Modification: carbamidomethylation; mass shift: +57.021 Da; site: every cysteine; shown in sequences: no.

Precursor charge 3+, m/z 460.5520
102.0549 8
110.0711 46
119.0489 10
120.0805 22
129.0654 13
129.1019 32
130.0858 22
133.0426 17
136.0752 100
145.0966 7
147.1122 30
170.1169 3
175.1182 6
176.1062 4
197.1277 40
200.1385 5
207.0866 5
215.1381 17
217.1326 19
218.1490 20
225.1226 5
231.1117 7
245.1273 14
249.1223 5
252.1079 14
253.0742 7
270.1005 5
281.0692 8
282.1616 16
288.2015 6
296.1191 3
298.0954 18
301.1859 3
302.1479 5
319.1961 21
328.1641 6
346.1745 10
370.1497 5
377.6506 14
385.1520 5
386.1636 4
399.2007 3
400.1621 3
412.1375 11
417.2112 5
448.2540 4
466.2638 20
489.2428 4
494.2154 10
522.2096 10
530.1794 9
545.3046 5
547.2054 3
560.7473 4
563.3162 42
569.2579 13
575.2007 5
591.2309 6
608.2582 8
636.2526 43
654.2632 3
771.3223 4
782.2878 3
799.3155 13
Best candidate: EICHNYPFTAK - 0.99
Modified residues: only the fixed ones | Theoretical neutral mass: 1378.6340 Da | Bonds covered: 8 of 10 | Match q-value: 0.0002 | Order taken from the database: E1-I2, H4-N5
Marked peaks:
a(1)	102.05
immonium H	110.07
immonium F	120.08
y(1)-H2O	129.10
y(1)-NH3	130.09
immonium C(cam)	133.04
immonium Y	136.08
y(1)	147.11
y(2)-H2O	200.14
a(2)	215.14
PF-CO internal	217.13
y(2)	218.15
b(2)-H2O	225.12
FT-H2O internal	231.11
PF internal	245.13
FT internal	249.12
HN internal	252.11
CH-CO internal	270.10
y(5)++	282.16
CH internal	298.10
y(3)-H2O	301.19
y(3)	319.20
PFT-H2O internal	328.16
PFT internal	346.17
b(3)-H2O	385.15
b(6)-H2O++	400.16
CHN internal	412.14
PFTA internal	417.21
y(4)-H2O	448.25
y(4)	466.26
y(8)++	489.24
b(4)-H2O	522.21
y(5)-H2O	545.30
y(9)-NH3++	560.75
y(5)	563.32
y(9)++	569.26
CHNY internal	575.20
b(10)-H2O++	608.26
b(5)-H2O	636.25
b(5)	654.26
b(6)-H2O	799.32

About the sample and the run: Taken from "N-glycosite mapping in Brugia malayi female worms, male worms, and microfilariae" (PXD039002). The sample was sourced from Brugia malayi. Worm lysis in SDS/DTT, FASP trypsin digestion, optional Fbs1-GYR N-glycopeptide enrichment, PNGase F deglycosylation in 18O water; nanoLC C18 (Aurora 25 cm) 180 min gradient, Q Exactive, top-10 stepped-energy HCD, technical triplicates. Sample details: material: whole worms; time: adult male; treatment: PNGase F deglycosylation in 18O water; extract: total tryptic peptides (no enrichment). The protease here was trypsin. These spectra were measured on Q Exactive.